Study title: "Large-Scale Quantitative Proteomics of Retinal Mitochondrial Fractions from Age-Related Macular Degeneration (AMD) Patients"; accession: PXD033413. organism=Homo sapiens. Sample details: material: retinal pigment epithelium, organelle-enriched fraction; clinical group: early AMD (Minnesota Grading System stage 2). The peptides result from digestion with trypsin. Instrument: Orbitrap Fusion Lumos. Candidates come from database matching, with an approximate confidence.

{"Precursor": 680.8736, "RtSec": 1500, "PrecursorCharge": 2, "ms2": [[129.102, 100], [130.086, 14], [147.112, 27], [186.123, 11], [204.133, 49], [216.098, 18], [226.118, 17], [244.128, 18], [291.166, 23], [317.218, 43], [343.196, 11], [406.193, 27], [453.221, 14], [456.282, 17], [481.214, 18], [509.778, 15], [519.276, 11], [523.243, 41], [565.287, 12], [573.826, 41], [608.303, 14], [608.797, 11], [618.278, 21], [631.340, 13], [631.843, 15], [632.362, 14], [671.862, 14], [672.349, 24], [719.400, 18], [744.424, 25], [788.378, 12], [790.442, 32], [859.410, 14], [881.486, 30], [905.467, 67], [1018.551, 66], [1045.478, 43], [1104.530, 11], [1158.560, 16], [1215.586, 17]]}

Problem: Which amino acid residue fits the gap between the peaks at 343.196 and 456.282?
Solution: They sit 113.086 apart, and that matches leucine or isoleucine (L/I) (residue mass 113.084).

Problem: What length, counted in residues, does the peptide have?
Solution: Length: 12 residues.

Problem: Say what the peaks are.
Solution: 147.112 is y1 +K | 632.362 is y5 | 719.400 is y6 +S | 790.442 is y7 +A | 905.467 is y8 +D | 1018.551 is y9 +L | 509.778 is y9++ | 573.826 is y10++ +K | 631.340 is y11++ +D | 343.196 is b3 +VDK | 456.282 is b4 +L | 129.102 is y1-H2O | 130.086 is y1-NH3 | 671.862 is p-H2O++ | 672.349 is p-NH3++ | 631.843 is y11++ isotope

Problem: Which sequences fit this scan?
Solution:
1. VDKLDASESLRK [0.99]
Probable second peptide in the scan: SQQHHGLAADLGK/2 at m/z 681.35, with 204.133 is y2 | 216.098 is b2 | 317.218 is y3 | 481.214 is b4 | 744.424 is y8 | 788.378 is b7 | 859.410 is b8 | 881.486 is y9 | 1045.478 is b10 | 1158.560 is b11 | 1215.586 is b12